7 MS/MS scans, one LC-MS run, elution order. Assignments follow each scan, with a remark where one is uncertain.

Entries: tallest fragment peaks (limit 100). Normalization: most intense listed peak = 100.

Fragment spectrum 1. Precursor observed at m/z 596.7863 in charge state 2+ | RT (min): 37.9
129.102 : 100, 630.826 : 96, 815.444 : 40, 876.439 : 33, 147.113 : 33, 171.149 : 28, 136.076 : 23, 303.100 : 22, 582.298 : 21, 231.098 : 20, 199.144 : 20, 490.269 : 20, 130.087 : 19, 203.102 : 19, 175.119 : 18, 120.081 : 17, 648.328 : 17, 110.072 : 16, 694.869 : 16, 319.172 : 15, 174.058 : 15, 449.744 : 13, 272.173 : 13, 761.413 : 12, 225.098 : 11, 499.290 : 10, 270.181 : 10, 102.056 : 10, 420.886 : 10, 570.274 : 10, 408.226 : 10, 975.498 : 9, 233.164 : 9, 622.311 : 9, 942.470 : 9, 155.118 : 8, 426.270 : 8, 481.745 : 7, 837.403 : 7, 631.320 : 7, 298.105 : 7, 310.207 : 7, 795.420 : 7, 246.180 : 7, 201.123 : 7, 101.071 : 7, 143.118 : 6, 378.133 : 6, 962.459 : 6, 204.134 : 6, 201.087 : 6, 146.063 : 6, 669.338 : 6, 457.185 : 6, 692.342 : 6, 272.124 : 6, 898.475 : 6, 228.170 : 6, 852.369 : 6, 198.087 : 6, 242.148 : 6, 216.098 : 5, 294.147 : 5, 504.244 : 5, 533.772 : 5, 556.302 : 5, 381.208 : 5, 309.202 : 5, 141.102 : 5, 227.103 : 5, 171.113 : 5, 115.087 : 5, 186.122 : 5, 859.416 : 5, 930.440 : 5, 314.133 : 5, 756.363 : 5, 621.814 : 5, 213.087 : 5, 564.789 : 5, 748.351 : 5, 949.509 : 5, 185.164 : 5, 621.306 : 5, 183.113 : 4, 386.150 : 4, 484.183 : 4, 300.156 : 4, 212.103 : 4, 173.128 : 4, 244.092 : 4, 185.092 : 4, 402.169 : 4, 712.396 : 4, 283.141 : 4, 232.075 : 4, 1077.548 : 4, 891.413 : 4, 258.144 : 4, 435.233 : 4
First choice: TEM[Oxidation]PC[Carbamidomethyl]QALVK
Probability correct: 90%
Runners-up: none
Cleavages seen: 4 of 9; Neutral mass: 1191.558 Da
Fragment assignments:
129.102,y1-H2O
815.444,y7
147.113,y1
231.098,b2
130.087,y1-NH3
203.102,a2
449.744,y8-CH4SO++
102.056,immonium E
408.226,y7++
481.745,y8++
246.180,y2
101.071,immonium Q
378.133,b3
228.170,y2-H2O
314.133,b3-CH4SO
213.087,b2-H2O
564.789,precursor-CH4SO++

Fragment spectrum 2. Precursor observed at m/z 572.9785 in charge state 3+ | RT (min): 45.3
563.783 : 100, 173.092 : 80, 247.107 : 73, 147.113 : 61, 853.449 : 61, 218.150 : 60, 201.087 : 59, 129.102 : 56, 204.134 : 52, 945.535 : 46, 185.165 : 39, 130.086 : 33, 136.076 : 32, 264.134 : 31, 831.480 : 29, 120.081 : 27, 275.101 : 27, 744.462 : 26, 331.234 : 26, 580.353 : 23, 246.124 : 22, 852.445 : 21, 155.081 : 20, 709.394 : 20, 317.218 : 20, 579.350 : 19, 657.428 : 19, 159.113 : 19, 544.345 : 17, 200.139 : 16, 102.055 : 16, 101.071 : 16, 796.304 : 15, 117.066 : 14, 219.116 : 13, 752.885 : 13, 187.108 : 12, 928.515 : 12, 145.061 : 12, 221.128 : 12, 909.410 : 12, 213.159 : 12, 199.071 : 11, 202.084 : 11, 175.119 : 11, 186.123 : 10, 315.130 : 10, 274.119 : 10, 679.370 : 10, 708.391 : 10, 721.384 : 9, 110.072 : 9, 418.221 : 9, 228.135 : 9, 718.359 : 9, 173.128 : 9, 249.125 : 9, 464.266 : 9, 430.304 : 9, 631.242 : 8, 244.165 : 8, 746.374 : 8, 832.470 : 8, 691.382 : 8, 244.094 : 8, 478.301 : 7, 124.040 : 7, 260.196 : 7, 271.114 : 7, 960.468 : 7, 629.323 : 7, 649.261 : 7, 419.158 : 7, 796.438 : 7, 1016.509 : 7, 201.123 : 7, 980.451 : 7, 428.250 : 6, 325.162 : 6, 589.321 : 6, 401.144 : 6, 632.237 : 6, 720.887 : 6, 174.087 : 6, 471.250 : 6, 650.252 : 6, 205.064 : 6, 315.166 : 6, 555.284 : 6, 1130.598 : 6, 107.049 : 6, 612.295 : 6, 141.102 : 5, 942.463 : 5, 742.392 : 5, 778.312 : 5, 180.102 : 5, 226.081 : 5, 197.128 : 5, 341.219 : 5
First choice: VIM[Oxidation]VQDAGKQEELLK
Probability correct: 90%
Runners-up: none
Cleavages seen: 5 of 14; Neutral mass: 1715.914 Da
Fragment assignments:
147.113,y1
129.102,y1-H2O
185.165,a2
130.086,y1-NH3
102.055,immonium E
101.071,immonium Q
752.885,y13++
213.159,b2
679.370,y12++
721.384,y13-CH4SO++ M+1
260.196,y2
720.887,y13-CH4SO++
1130.598,y10
742.392,y6-NH3
Apparently also in the isolation window: QYGSETFLAK [z=2] - y2 218.150, y3 331.234, y4 478.301, y5 579.350, y6 708.391, y8 852.445

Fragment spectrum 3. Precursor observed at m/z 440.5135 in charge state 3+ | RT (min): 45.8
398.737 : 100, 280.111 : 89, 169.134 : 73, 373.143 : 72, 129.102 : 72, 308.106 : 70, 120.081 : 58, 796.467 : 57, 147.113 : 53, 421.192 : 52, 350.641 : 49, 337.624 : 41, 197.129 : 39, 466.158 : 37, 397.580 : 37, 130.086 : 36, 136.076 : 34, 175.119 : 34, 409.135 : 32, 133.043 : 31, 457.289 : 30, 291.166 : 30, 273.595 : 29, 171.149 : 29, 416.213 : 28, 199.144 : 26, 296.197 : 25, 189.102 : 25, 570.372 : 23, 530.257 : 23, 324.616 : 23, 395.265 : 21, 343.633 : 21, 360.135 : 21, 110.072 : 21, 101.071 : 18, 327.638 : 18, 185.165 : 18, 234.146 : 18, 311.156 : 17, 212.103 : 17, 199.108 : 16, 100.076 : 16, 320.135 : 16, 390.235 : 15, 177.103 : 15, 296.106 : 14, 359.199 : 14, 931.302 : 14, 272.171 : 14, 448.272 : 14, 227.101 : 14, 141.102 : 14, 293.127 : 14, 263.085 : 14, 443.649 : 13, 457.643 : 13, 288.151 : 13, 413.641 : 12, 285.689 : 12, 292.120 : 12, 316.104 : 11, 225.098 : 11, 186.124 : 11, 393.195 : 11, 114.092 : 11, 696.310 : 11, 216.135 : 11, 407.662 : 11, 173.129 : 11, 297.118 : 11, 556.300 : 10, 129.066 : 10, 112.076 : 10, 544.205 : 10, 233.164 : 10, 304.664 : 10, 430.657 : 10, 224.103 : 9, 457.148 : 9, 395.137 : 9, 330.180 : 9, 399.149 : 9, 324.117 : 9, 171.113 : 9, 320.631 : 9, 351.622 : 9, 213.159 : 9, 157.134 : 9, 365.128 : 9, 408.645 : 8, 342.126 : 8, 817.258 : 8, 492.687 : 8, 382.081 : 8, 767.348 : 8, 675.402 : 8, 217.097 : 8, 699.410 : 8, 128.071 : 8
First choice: unknown
Neutral mass: 1318.519 Da

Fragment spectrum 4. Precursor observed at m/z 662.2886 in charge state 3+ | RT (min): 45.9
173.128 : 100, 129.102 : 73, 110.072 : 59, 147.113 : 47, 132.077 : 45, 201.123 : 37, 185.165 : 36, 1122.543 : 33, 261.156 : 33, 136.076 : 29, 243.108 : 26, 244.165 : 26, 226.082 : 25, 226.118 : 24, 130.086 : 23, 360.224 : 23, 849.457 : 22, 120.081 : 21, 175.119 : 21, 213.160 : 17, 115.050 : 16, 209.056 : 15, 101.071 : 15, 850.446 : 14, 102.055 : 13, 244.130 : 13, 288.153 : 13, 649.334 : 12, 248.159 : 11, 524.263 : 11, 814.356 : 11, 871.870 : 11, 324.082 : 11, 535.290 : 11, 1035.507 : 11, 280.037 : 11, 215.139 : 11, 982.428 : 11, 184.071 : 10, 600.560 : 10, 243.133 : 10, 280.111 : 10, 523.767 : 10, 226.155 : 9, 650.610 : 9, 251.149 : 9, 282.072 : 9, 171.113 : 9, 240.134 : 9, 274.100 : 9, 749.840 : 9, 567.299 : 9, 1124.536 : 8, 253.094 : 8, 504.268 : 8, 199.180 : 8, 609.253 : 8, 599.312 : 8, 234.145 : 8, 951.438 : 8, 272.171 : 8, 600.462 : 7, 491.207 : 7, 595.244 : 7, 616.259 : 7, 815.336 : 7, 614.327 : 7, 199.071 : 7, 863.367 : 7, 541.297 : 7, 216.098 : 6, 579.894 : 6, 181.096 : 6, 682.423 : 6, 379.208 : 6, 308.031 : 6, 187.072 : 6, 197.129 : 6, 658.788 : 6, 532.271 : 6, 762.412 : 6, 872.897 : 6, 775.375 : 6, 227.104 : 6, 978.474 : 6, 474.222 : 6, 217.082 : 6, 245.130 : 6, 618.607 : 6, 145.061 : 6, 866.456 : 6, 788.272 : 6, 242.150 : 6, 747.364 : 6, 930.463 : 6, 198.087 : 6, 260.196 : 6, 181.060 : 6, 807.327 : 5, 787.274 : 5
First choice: not identified
Neutral mass: 1983.844 Da

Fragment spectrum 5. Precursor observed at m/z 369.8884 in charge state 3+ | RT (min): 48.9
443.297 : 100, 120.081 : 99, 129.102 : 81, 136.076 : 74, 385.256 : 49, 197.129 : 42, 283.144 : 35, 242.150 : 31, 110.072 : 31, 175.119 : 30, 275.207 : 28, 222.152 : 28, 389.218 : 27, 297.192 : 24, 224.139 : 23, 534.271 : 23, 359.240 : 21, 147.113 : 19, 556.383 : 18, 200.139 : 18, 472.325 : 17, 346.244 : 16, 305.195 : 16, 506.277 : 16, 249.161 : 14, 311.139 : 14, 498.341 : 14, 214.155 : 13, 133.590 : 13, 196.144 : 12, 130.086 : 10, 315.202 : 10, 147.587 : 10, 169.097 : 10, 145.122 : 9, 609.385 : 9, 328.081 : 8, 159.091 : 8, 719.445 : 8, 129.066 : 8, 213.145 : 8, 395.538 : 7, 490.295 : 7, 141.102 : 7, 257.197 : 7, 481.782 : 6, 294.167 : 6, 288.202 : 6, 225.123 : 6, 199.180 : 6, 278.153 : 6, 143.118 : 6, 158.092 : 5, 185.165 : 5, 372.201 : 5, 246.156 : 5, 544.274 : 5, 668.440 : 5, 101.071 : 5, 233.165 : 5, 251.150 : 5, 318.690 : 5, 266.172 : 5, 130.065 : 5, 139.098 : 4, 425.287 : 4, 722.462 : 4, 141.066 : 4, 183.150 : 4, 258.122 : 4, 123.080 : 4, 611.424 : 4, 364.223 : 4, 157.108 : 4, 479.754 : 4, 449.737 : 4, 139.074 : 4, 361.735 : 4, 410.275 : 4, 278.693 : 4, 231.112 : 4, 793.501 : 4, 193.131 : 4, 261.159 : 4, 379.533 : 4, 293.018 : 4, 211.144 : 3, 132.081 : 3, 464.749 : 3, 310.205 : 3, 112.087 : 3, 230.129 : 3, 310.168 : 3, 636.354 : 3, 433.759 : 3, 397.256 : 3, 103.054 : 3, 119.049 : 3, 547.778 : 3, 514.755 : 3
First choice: QLFYLPAKK
Probability correct: 99%
Runners-up: none
Cleavages seen: 7 of 8; Neutral mass: 1106.643 Da
Fragment assignments:
443.297,y4
120.081,immonium F
129.102,y1-H2O
136.076,immonium Y
283.144,internal FY-CO
242.150,b2
275.207,y2
222.152,y4++
389.218,b3
297.192,internal PAK
224.139,b2-H2O
534.271,b4-H2O
147.113,y1
556.383,y5
200.139,internal AK
346.244,y3
311.139,internal FY
214.155,a2
130.086,y1-NH3
169.097,internal PA
719.445,y6
141.102,internal PA-CO
257.197,y2-H2O
225.123,b2-NH3
101.071,a1
233.165,internal LF-CO
425.287,y4-H2O
183.150,internal LP-CO
410.275,internal LPAK
278.693,y5++
261.159,internal LF
211.144,internal LP
433.759,y7++

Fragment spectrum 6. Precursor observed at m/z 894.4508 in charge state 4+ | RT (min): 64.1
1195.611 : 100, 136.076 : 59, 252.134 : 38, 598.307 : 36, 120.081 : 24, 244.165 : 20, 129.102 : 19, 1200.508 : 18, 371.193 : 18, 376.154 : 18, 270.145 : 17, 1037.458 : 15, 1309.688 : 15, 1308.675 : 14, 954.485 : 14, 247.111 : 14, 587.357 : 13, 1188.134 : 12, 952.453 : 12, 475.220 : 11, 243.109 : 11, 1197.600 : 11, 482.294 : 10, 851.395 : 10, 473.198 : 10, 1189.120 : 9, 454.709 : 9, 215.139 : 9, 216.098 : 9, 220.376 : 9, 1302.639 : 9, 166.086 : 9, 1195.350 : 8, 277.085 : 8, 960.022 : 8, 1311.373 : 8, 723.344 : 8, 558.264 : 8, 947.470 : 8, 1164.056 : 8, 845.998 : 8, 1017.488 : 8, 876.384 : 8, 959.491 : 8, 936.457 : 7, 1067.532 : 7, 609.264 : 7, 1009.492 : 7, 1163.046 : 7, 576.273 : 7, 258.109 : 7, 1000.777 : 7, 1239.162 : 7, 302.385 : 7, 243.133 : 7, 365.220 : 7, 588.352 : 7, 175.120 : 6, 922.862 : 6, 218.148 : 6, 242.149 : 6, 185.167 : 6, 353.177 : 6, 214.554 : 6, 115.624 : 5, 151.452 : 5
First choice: VM[Oxidation]EVTFQGEYPATLVSQGAEIIPSGTEHPVFPK
Probability correct: 90%
Runners-up: none
Cleavages seen: 12 of 32; Neutral mass: 3573.774 Da
Fragment assignments:
1195.611,y11
136.076,immonium Y
252.134,internal PAT-H2O
598.307,y11++
120.081,immonium F
244.165,y2
129.102,y1-H2O
1200.508,b10
371.193,internal GAEI
376.154,b3
270.145,internal PAT
1037.458,b9
1309.688,y12 M+1
1308.675,y12
247.111,b2
587.357,y5
1188.134,y23++
475.220,b4
482.294,internal PATLV
851.395,b7
215.139,internal TL
216.098,internal SQ
277.085,internal M[Oxidation]E
723.344,b6
558.264,b5-H2O
609.264,internal PSGTEH
576.273,b5
258.109,internal GAE
243.133,internal EI

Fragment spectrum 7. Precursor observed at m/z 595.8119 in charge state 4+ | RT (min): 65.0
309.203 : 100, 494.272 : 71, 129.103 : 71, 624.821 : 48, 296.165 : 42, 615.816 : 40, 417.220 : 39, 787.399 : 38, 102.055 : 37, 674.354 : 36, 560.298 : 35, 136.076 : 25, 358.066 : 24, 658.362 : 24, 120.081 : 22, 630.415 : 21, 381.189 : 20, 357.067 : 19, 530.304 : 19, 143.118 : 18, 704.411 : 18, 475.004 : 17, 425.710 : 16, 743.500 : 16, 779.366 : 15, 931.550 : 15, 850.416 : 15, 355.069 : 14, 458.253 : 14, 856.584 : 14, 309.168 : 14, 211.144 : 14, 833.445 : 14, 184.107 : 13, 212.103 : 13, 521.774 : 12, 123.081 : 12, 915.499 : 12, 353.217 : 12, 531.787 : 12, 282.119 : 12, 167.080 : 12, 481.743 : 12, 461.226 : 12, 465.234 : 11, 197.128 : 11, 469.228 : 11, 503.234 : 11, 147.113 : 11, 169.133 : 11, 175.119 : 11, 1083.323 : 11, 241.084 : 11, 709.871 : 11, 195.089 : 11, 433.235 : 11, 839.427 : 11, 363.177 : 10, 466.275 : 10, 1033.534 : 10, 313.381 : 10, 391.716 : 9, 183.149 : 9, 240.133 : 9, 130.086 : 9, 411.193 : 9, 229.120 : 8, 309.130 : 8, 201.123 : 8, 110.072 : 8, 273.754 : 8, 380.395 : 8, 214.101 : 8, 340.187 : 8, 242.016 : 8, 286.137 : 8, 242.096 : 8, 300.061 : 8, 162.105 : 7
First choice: GHSVLPLEEAVEGFKEQIQNR
Probability correct: 99%
Runners-up: none
Cleavages seen: 18 of 20; Neutral mass: 2379.218 Da
Fragment assignments:
494.272,b5
624.821,y10++
296.165,b6++
615.816,y10-H2O++
417.220,y3
787.399,y6
102.055,immonium E
674.354,y11++
560.298,y9++
658.362,y5
120.081,immonium F
381.189,b4
530.304,y4
704.411,b7
458.253,y7++
211.144,internal LP
833.445,b8
915.499,y7
531.787,y8++
282.119,b3
469.228,internal PLEE
175.119,y1
709.871,y12++
195.089,b2
363.177,b4-H2O
466.275,a5
1033.534,b10
183.149,internal LP-CO
229.120,internal VE
201.123,internal VE-CO
110.072,immonium H
340.187,internal PLE
286.137,internal VEG

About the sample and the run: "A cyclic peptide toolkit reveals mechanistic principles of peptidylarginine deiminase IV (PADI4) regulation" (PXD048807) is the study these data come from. Organism(s): Mus musculus. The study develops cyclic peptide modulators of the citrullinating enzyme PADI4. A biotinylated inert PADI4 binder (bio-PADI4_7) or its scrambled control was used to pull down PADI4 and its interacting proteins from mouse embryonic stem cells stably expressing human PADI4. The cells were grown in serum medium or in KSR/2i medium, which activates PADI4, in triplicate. Experimental condition: strain: E14 mouse embryonic stem cells; material: cell lysate; genotype: stable expression of human PADI4; extract: cyclic peptide pull-down. Digestion enzyme: trypsin. Fragment spectra were generated by HCD and measured on Q Exactive.